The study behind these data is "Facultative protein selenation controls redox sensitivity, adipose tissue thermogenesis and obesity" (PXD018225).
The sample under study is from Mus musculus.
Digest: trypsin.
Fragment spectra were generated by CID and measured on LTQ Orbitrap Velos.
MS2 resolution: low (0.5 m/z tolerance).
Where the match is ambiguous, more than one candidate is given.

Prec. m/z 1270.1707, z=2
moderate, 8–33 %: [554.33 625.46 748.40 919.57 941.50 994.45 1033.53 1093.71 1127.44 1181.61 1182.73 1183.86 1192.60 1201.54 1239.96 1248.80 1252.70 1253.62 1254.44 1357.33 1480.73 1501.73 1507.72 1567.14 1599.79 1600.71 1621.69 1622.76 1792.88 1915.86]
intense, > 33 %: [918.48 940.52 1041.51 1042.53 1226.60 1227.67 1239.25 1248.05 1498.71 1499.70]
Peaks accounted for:
748.40	y(4)
918.48	y(6)
1033.53	y(7)
1498.71	y(12)
1599.79	y(13)
554.33	b(4)
625.46	b(5)
940.52	b(7)
1041.51	b(8)
1621.69	b(14)
1480.73	y(12)-H2O
919.57	y(6) 13C
1600.71	y(13) 13C
Suggested sequence: (tmt)-GPGLAWETPPTAVDVASGC(nem)K(tmt)
How sure: fairly confident, 90%
Formula: C108[13C]8H181N25[15N]2O34S | Calculated monoisotopic mass: 2538.3194 Da | Mass error: +2.9 ppm | Explained intensity: 34% | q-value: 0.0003 | Source protein: Transforming, acidic coiled-coil containing protein 1 (Tacc1, A0A1B0GSC1) | Taxon: Mus musculus | Measured neutral mass: 2538.327 Da